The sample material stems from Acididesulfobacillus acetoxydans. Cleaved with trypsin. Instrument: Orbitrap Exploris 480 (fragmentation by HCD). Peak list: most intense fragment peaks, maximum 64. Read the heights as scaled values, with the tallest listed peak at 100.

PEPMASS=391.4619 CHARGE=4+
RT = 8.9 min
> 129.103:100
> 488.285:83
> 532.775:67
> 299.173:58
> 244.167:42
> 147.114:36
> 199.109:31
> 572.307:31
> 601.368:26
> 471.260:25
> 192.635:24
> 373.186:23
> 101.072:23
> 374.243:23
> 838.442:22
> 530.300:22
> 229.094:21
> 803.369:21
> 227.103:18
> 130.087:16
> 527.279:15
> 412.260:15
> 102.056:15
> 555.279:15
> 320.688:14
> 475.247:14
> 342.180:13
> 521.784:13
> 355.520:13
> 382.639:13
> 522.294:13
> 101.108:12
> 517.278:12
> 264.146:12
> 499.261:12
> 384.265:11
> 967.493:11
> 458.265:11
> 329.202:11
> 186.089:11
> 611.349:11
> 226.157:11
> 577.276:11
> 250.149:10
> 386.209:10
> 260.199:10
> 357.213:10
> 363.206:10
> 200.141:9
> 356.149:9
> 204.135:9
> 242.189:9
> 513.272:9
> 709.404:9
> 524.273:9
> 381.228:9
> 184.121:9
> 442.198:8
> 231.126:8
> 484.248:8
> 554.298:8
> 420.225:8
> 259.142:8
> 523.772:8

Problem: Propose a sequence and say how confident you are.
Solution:
1) LGQISPEEAEKHPK	99%

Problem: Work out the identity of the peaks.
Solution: y(1) 147.114, y(2) 244.167, y(3) 381.228, y(6) 709.404, y(7) 838.442, y(8) 967.493, y(8)(2+) 484.248, y(9)(2+) 532.775, y(9)(3+) 355.520, b(3) 299.173, b(4) 412.260, y(1)-H2O 129.103, y(1)-NH3 130.087, y(2)-H2O 226.157, y(8)-H2O(2+) 475.247, y(9)-H2O(2+) 523.772, a(4) 384.265, internal PEE 356.149, imm Q 101.072, imm K 101.108, imm E 102.056, y(9)-H2O(2+) 13C 524.273
Likely also present: LKESNLNNIK (3+, m/z 391.56): b(2) 242.189, y(2) 260.199, y(3) 374.243, b(4) 458.265, y(4) 488.285, b(5) 572.307, y(5) 601.368